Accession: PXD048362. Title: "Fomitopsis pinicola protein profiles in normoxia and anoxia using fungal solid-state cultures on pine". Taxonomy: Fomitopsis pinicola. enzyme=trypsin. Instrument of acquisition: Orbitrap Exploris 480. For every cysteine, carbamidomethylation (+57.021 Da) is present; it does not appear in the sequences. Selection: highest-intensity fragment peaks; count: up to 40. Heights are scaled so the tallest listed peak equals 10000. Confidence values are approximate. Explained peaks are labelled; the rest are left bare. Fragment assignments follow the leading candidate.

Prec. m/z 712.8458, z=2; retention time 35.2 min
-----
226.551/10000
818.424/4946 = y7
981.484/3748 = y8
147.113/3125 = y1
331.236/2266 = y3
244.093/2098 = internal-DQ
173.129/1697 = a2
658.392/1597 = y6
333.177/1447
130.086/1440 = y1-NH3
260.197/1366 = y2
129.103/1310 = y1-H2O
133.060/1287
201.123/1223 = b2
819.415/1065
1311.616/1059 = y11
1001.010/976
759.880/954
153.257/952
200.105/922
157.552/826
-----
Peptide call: LSDQYCNNVALK - 99%
Bonds covered: 8 of 11 | Neutral mass: 1423.677 Da